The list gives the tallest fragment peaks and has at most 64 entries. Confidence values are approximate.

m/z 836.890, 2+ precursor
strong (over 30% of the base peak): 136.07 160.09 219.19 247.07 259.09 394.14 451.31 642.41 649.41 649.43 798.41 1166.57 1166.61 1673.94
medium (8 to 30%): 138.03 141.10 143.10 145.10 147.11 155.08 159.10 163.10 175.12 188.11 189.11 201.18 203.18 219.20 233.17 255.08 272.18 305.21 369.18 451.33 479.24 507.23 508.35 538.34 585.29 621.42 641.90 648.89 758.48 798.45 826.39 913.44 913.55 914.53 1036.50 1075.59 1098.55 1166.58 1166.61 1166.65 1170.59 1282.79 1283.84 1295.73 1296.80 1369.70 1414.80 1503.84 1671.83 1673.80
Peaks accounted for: 175.12 -> y1 | 272.18 -> y2 | 798.41 -> y8 | 913.44 -> y9 | 1166.58 -> y12 | 247.07 -> b2 | 394.14 -> b3 | 507.23 -> b4
Suggested sequence: MDFIPGVDGPSEGVPR
Est. probability: 85%
Calculated monoisotopic mass: 1671.7927 Da
Matched intensity: 16%
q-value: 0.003
Source protein: UDP-glucuronate decarboxylase (Ahy_A03g016988, A0A445E4X9)
Protein's organism: Arachis hypogaea
Neutral mass: 1671.765 Da
Order taken from the database: M1-D2, P5-V7, G9-V14

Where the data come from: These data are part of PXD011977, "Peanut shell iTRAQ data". In terms of species, the sample is from Arachis hypogaea. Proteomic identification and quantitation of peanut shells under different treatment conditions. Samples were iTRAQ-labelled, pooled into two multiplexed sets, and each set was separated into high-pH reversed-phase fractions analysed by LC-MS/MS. Recorded for this sample: run type: fraction series; material: shell; extract: high-pH reversed-phase peptide fraction; itraq channels: mixed treatment conditions. Proteins were subjected to digestion with trypsin. The peptides were measured on TripleTOF 5600.